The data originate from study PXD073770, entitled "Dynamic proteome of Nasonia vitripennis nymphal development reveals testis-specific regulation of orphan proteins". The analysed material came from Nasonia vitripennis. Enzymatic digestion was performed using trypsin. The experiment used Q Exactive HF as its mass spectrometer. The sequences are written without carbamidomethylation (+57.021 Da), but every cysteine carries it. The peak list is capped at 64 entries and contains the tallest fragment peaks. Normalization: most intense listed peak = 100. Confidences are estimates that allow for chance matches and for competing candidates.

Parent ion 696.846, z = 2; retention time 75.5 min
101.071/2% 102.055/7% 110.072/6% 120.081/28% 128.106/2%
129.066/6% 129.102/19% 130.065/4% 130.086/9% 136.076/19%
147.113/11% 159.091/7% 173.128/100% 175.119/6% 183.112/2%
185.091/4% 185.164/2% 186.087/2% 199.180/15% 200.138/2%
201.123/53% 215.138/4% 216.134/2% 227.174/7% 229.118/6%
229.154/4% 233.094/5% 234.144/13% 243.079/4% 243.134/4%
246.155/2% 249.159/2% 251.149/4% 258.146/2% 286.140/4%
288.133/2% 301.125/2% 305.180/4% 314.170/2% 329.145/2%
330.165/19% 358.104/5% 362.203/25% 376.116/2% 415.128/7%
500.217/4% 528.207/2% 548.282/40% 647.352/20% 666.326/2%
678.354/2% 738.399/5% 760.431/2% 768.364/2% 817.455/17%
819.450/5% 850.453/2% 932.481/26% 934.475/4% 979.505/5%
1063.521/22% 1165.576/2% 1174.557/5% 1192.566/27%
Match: SIEMDGLVWGASK
Assignment confidence: high, 99%
Runners-up: nothing close
Molecular formula: C61H97N15O20S; Theoretical neutral mass: 1391.6755 Da; Matched intensity: 72%; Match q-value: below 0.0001; Observed mass: 1391.677 Da; Residues whose order the peaks leave open: S1-I2
What each peak is:
101.071/2%(int(GA-CO)) 102.055/7%(E immonium) 110.072/6%(?) 120.081/28%(?) 128.106/2%(?)
129.066/6%(int(GA)) 129.102/19%(y1-H2O) 130.065/4%(?) 130.086/9%(y1-NH3) 136.076/19%(?)
147.113/11%(y1) 159.091/7%(W immonium) 173.128/100%(a2) 175.119/6%(?) 183.112/2%(b2-H2O)
185.091/4%(?) 185.164/2%(?) 186.087/2%(?) 199.180/15%(?) 200.138/2%(?)
201.123/53%(b2) 215.138/4%(int(IE-CO)) 216.134/2%(y2-H2O) 227.174/7%(?) 229.118/6%(?)
229.154/4%(?) 233.094/5%(?) 234.144/13%(y2) 243.079/4%(?) 243.134/4%(int(IE))
246.155/2%(?) 249.159/2%(?) 251.149/4%(?) 258.146/2%(?) 286.140/4%(int(DGL))
288.133/2%(?) 301.125/2%(?) 305.180/4%(y3) 314.170/2%(?) 329.145/2%(?)
330.165/19%(b3) 358.104/5%(int(EMD-H2O)) 362.203/25%(y4) 376.116/2%(int(EMD)) 415.128/7%(?)
500.217/4%(?) 528.207/2%(?) 548.282/40%(y5) 647.352/20%(y6) 666.326/2%(?)
678.354/2%(?) 738.399/5%(?) 760.431/2%(y7) 768.364/2%(?) 817.455/17%(y8)
819.450/5%(?) 850.453/2%(?) 932.481/26%(y9) 934.475/4%(?) 979.505/5%(?)
1063.521/22%(y10) 1165.576/2%(?) 1174.557/5%(y11-H2O) 1192.566/27%(y11)